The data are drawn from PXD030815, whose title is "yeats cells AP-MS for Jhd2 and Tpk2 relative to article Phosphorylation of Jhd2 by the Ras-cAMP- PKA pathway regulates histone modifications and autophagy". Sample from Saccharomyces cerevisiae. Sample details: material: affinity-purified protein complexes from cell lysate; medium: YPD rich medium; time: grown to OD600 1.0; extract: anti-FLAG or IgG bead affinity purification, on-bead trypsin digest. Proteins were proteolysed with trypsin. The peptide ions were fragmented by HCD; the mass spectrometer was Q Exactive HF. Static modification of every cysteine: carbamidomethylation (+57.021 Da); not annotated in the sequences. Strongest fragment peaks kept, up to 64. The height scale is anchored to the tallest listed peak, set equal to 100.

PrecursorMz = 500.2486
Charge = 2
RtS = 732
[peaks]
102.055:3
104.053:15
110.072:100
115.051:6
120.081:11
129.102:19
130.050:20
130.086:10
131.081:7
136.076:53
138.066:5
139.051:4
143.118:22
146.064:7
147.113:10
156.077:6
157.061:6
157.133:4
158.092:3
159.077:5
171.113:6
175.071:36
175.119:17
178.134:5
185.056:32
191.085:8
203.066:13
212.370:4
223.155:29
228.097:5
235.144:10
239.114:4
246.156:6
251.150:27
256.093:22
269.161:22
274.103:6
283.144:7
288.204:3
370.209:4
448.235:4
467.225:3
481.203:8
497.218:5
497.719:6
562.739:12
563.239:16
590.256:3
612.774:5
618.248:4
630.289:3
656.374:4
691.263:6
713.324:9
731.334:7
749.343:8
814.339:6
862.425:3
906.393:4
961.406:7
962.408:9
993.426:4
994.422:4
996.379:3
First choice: HLSEYTHI, probability 60%
Precursor neutral mass: 998.483 Da
Peak labels: 102.055 [imm E]; 110.072 [imm H]; 136.076 [imm Y]; 223.155 [a_2]; 251.150 [b_2]; 269.161 [y_2]; 370.209 [y_3]; 467.225 [b_4]; 630.289 [b_5]; 713.324 [b_6-H2O]; 731.334 [b_6]; 749.343 [y_6]; 862.425 [y_7]